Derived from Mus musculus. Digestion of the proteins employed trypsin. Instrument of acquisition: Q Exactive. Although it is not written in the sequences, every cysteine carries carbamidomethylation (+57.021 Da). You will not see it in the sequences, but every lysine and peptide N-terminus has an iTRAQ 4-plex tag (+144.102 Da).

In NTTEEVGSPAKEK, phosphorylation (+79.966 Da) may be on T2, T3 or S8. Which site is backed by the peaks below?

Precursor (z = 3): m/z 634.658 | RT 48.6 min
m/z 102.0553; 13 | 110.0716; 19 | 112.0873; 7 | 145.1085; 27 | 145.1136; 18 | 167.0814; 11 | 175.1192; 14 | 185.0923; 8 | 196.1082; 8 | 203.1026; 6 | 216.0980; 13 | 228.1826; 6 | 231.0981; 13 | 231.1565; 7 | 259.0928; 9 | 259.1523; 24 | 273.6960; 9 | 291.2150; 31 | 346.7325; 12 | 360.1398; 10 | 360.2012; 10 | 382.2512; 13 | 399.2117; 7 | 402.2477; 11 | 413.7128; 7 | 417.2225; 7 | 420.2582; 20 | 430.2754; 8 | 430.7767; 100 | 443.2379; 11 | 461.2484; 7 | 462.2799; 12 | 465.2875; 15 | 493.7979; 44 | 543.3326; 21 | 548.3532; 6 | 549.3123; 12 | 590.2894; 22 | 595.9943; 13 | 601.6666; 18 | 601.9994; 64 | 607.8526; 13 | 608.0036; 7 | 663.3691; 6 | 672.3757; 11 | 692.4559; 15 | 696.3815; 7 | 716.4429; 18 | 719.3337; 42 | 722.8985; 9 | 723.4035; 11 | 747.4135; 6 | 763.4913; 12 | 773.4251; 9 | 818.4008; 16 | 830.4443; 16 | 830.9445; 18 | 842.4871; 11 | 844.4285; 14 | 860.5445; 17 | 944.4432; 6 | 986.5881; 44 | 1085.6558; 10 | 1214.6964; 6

NTTEEVGS(+79.97)PAKEK, modified at S8. The site that agrees with b4 at 590.2894, b5 at 719.3337 and b6 at 818.4008 is S8 and not T3. Ion evidence (b4 at 590.2894, b5 at 719.3337 and b6 at 818.4008) fits S8, not T2.

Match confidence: 0.99
Ion assignments: 102.06: immonium E, 145.11: tag ion, 185.09: int(TT-H2O), 203.10: int(TT), 231.10: int(TE), 231.16: a1, 259.09: int(EE), 259.15: b1, 291.22: y1, 346.73: y3^2, 360.14: int(TEE), 360.20: b2, 382.25: y4^2, 402.25: y2-H2O, 420.26: y2, 430.78: y5^2, 443.24: b3-H2O, 461.25: b3, 465.29: y6-H3PO4^2, 493.80: y7-H3PO4^2, 543.33: y8-H3PO4^2, 590.29: b4, 602.00: precursor-H3PO4^3, 607.85: y9-H3PO4^2, 672.38: y10-H3PO4^2, 692.46: y3, 719.33: b5, 722.90: y11-H3PO4^2, 723.40: y11-H3PO4^2 isotope, 763.49: y4, 773.43: y12-H3PO4^2, 818.40: b6, 860.54: y5, 944.44: b8-H3PO4, 986.59: y7-H3PO4, 1085.66: y8-H3PO4, 1214.70: y9-H3PO4